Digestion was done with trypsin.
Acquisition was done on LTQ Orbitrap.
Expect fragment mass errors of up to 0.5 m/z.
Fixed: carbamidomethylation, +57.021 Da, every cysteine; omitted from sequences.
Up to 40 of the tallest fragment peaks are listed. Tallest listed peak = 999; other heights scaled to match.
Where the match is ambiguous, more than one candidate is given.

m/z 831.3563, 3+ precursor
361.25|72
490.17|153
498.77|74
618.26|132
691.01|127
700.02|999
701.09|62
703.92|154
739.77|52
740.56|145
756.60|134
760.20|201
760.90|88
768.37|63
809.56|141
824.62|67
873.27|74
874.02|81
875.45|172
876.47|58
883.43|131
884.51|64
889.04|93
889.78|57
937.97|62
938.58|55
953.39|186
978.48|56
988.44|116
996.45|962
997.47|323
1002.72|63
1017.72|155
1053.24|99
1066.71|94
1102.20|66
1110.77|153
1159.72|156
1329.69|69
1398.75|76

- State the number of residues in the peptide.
  Its length is 22 residues.

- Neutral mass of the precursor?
  (m/z − 1.00728) × 3 = 2491.047 Da.

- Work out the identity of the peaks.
  361.25 [y3] | 490.17 [y4] | 498.77 [b10^2] | 618.26 [y5] | 700.02 [y12-H3PO4^2 or y11^2] | 703.92 [b14-H3PO4^2] | 739.77 [y12-H2O^2] | 756.60 [y13-H3PO4^2] | 760.20 [b15-H3PO4^2] | 768.37 [b8] | 809.56 [b15^2] | 824.62 [b16-H3PO4^2] | 873.27 [b16^2] | 875.45 [y7] | 876.47 [y7 M+1] | 883.43 [b9] | 884.51 [b9 M+1] | 889.04 [b17-H3PO4^2] | 937.97 [b17^2] | 953.39 [b18-H3PO4^2] | 978.48 [b10-H2O] | 988.44 [y8] | 996.45 [b10] | 997.47 [b10 M+1] | 1017.72 [b19-H3PO4^2] | 1053.24 [b20-H3PO4^2] | 1066.71 [b19^2] | 1102.20 [b20^2] | 1110.77 [b21-H3PO4^2 or y20-H2O^2] | 1159.72 [b21^2 or y21-H2O^2]

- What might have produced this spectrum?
  RPVGEGGDDLPS[Phospho]DELQEQEADR [99%]

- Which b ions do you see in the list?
  b8, b9, b10, b15, b16, b17, b19 and b20.